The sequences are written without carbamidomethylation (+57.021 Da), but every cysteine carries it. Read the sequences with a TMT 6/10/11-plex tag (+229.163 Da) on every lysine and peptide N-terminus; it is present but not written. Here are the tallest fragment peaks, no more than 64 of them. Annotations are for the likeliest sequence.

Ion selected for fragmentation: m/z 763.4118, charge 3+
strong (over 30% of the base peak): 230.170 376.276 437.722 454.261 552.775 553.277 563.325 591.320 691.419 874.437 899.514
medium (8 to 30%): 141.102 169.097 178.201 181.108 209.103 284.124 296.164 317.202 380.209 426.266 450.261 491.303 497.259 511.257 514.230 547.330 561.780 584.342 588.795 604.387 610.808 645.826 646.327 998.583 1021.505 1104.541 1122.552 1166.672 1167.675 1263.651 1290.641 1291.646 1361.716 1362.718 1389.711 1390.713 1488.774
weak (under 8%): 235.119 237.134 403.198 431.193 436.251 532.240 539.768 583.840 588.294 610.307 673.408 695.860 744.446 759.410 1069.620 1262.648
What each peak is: 376.28 y(1), 491.30 y(2), 604.39 y(3), 691.42 y(4), 899.51 y(6), 450.26 y(6)++, 998.58 y(7), 1069.62 y(8), 1166.67 y(9), 583.84 y(9)++, 317.20 b(1), 454.26 b(2), 591.32 b(3), 296.16 b(3)++, 759.41 b(5), 380.21 b(5)++, 874.44 b(6), 437.72 b(6)++, 1021.51 b(7), 511.26 b(7)++, 1122.55 b(8), 561.78 b(8)++, 610.31 b(9)++, 1290.64 b(10), 645.83 b(10)++, 1389.71 b(11), 673.41 y(4)-H2O, 744.45 y(5)-H2O, 436.25 b(2)-H2O, 1104.54 b(8)-H2O, 552.78 b(8)-H2O++, 426.27 a(2), 563.33 a(3), 1262.65 a(10), 1361.72 a(11), 141.10 internal PA-CO, 169.10 internal PA, 181.11 internal HA-CO, 209.10 internal HA, 235.12 internal HP, 237.13 internal VH, 284.12 internal PAD, 431.19 internal PADF, 532.24 internal PADFT, 230.17 whole tag, 553.28 b(8)-H2O++ iso1, 584.34 y(9)++ iso1, 610.81 b(9)++ iso1, 646.33 b(10)++ iso1, 1167.68 y(9) iso1, 1362.72 a(11) iso1, 1390.71 b(11) iso1
Interpretation: SHHPADFTPAVHASLDK, 0.99
Share of listed intensity explained: 91% | Bonds covered: 14 of 16 | Measured neutral mass: 2287.214 Da | Peptide ends: one end was not made by the enzyme | Order not shown by the fragments: P4-A5, H12-A13

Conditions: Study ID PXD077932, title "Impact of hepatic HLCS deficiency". The biological material was derived from Mus musculus. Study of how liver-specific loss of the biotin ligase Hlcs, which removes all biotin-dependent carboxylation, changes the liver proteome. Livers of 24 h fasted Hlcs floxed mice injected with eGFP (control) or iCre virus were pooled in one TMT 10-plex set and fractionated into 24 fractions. Conditions of this sample: run type: fraction series; material: liver; genotype: Hlcs floxed; time: 24 h fasted; tmt mix: eGFP-injected control and iCre-injected Hlcs liver knockout; fraction: 2. The peptides come from proteins digested with trypsin. Setup: Orbitrap Fusion Lumos, HCD.